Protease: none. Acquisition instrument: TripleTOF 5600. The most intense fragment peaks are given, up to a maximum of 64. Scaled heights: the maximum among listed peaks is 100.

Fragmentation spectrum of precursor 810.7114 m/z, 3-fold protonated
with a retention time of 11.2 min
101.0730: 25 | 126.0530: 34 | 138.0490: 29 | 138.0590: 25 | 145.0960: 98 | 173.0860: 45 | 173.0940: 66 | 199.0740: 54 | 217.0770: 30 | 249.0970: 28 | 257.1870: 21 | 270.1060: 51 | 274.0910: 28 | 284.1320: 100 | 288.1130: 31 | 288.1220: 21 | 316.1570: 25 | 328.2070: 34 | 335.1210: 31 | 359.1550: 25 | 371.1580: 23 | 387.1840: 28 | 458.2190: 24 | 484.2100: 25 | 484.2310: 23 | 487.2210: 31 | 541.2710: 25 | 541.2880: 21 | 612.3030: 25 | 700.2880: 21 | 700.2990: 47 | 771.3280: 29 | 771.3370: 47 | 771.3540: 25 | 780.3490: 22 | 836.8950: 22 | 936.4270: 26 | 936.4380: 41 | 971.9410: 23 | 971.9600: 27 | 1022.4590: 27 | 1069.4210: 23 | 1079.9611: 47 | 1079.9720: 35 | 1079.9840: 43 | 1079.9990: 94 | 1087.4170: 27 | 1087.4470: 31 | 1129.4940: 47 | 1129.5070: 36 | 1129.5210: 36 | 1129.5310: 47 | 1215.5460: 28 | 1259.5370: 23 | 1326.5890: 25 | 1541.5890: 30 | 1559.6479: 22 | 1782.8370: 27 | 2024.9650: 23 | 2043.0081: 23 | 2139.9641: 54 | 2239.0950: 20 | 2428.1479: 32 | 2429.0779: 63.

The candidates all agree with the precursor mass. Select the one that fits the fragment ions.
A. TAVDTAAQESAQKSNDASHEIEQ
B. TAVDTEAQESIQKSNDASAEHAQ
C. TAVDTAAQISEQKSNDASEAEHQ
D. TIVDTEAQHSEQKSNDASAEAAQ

Candidate C. b and y ion matches: 9 for A, 7 for B, 16 for C and 0 for D.

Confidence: very high, 99%
Fragment matches:
- imm Q, 101.0730
- a2, 145.0960
- b2, 173.0940
- DTA-H2O internal, 270.1060
- y2, 284.1320
- DTA internal, 288.1220
- DTAA internal, 359.1550
- b4, 387.1840
- QISE internal, 458.2190
- y4, 484.2100
- b6-H2O, 541.2710
- b7-H2O, 612.3030
- y6, 700.2880
- y7, 771.3280
- y14^2, 780.3490
- y15^2, 836.8950
- y17^2, 936.4270
- y18^2, 971.9410
- y19^2, 1022.4590
- y10-H2O, 1069.4210
- y20^2, 1079.9720
- y10, 1087.4170
- y21^2, 1129.5070
- b12, 1215.5460
- y12-NH3, 1326.5890
- y14-H2O, 1541.5890
- y14, 1559.6479
- y16-H2O, 1782.8370